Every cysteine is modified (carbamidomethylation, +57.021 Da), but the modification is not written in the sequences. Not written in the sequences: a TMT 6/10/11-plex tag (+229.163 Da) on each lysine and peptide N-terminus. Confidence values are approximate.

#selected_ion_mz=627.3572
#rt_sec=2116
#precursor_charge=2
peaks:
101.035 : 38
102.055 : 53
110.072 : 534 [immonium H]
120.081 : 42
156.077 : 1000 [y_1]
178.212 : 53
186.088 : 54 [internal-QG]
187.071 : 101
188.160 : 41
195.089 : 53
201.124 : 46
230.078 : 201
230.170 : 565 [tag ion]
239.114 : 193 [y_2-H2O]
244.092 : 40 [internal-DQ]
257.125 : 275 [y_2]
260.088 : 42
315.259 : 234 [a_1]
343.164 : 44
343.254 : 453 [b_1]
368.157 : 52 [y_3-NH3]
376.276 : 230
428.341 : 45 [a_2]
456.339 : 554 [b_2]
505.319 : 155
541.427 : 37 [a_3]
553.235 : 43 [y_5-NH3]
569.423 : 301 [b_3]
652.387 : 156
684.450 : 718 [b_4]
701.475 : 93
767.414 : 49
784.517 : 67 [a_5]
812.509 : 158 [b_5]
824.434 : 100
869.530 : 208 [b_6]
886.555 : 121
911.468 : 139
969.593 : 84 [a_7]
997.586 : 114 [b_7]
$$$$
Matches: {"ILLDQGQTH": 0.99}
Formula: C52[13C]4H93N14[15N]O17 | Monoisotopic mass: 1252.6978 Da | Error: +1.6 ppm | Bond coverage: 8 of 8 | Neutral mass: 1252.700 Da | Order taken from the database: none

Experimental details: Sample origin: Mus musculus. The proteins underwent trypsin digestion. The mass spectrometer used was LTQ Orbitrap Elite, with HCD as the fragmentation method.